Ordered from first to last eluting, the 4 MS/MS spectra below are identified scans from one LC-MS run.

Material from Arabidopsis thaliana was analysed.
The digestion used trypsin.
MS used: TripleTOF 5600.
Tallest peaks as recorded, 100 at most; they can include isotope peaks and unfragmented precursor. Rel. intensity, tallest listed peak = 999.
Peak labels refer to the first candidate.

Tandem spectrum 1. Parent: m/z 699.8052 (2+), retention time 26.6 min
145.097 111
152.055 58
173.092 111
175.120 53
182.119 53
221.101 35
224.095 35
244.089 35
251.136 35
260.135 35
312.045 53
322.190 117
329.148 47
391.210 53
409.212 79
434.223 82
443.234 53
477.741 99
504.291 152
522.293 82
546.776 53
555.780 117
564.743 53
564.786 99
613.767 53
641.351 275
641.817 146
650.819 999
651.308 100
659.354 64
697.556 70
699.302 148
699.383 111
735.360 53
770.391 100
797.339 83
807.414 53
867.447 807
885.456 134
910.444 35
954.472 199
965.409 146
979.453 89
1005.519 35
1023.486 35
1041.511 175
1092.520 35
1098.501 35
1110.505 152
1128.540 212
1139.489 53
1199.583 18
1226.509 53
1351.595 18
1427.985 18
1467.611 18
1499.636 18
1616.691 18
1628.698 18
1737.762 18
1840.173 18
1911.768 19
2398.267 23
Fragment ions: y1+ +R at 175.120 | y2+ +F at 322.190 | y7+ at 965.409 | y9+ +SS at 1139.489 | y10+ +S at 1226.509 | y10++ at 613.767 | b2+ +TA at 173.092 | b8+ at 797.339 | b9+ +L at 910.444 | y3-H3PO4+ at 391.210 | y4-H3PO4+ at 504.291 | y5-H3PO4+ at 641.351 | y6-H3PO4+ at 770.391 | y7-H3PO4+ at 867.447 | y7-H3PO4++ at 434.223 | y8-H3PO4+ at 954.472 | y8-H3PO4++ at 477.741 | y9-H3PO4+ at 1041.511 | y10-H3PO4+ at 1128.540 | y10-H3PO4++ at 564.786 | y11-H3PO4+ at 1199.583 | b4-H2O+ at 329.148 | b10-H3PO4+ at 979.453 | a2+ at 145.097 | parent-H3PO4++ at 650.819
Putative peptide: TASSSPEHLS(+79.97)FR (confidence 99%)
Modified residues: phosphorylation on S10
Precursor mass error: -1.3 ppm
Order not shown by the fragments: T1-A2, P6-H8

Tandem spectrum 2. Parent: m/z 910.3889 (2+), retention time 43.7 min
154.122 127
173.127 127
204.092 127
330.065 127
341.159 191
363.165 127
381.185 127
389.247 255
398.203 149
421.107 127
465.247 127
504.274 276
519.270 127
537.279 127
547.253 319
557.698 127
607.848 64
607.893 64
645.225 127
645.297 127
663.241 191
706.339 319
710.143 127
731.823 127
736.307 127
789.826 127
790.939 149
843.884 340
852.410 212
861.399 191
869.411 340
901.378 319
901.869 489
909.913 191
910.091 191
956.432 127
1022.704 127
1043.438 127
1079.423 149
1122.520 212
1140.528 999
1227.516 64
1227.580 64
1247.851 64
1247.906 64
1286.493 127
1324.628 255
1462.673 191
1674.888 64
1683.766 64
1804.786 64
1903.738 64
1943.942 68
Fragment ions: y3+ +TLR at 389.247 | y4+ +D at 504.274 | y6+ +SD at 706.339 | y7+ +Y at 869.411 | y8+ +S at 956.432 | y10+ +PS at 1140.528 | y11+ +S at 1227.580 | y12+ +P at 1324.628 | y14++ +SS(+79.97) at 789.826 | y10-H2O+ at 1122.520 | b4-H3PO4+ at 398.203 | b6-NH3+ at 663.241 | parent-H3PO4++ at 861.399 | parent-H2O++ at 901.378 | parent-NH3++ at 901.869
Putative peptide: QISS(+79.97)PSPSSYSDDTLR (confidence 90%); or QIS(+79.97)SPSPSSYSDDTLR (confidence 10%)
Modified residues: phosphorylation on S4
Precursor mass error: -2.2 ppm
Species: Arabidopsis thaliana
Order not shown by the fragments: Q1-I2, S3-S4, P7-S8, S11-D12, T14-R16

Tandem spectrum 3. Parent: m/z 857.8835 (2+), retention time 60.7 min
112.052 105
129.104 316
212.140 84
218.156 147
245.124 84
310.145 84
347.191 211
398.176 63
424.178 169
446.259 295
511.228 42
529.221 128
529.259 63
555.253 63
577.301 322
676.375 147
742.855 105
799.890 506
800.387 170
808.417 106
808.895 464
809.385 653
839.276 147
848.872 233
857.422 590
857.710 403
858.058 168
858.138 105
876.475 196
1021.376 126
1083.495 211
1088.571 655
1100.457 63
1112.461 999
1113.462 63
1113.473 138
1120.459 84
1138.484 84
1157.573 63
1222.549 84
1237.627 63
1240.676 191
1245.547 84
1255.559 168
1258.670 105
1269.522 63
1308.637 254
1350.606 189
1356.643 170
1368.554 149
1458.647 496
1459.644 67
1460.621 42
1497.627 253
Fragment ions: y3+ +EAK at 347.191 | y4+ +V at 446.259 | y5+ +M at 577.301 | y6+ +V at 676.375 | y8+ +SI at 876.475 | y10+ +PD at 1088.571 | y11+ +S(+79.97) at 1255.559 | y13++ +KT at 742.855 | b7+ at 839.276 | b10+ +SIV at 1138.484 | b11+ +M at 1269.522 | b12+ +V at 1368.554 | b13+ +E at 1497.627 | y11-H3PO4+ at 1157.573 | b5-H3PO4+ at 529.221 | b9-H2O+ at 1021.376 | b10-H2O+ at 1120.459 | parent-H3PO4++ at 808.895 | parent-H2O++ at 848.872
Putative peptide: DDKTS(+79.97)PDSIVMVEAK (confidence 95%)
Modified residues: phosphorylation on S5
Precursor mass error: -0.5 ppm
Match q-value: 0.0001
Order not shown by the fragments: K3-T4, P6-D7, S8-I9, A14-K15

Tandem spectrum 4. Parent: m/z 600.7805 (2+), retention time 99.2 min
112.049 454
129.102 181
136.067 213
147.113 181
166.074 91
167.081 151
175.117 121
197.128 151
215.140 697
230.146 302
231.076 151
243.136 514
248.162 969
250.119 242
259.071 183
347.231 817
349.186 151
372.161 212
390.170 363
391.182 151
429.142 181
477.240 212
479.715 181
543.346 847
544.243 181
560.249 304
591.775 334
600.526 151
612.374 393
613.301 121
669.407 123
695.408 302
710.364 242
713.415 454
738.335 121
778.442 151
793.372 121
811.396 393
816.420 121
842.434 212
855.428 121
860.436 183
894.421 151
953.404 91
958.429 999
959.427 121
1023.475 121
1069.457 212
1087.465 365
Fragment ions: y1+ +K at 147.113 | y2+ +T at 248.162 | y3+ +V at 347.231 | y5+ +PV at 543.346 | y6+ +S(+79.97) at 710.364 | y7+ +T at 811.396 | y8+ +M(+15.99) at 958.429 | y8++ at 479.715 | y9+ +E at 1087.465 | y9++ at 544.243 | b2+ +IE at 243.136 | b3+ +M(+15.99) at 390.170 | b8+ at 953.404 | y1-H2O+ at 129.102 | y2-H2O+ at 230.146 | y6-H3PO4+ at 612.374 | y7-H3PO4+ at 713.415 | y7-H2O+ at 793.372 | y9-CH4SO+ at 1023.475 | y9-H2O+ at 1069.457 | b3-H2O+ at 372.161 | b5-H3PO4+ at 560.249 | b8-H3PO4+ at 855.428 | a2+ at 215.140 | parent-H2O++ at 591.775 | internal-PV at 197.128 | y8+ isotope at 959.427
Putative peptide: IEM(+15.99)TS(+79.97)PVVTK (confidence 98%)
Modified residues: oxidation on M3 and phosphorylation on S5
Precursor mass error: -3.7 ppm
Order not shown by the fragments: P6-V7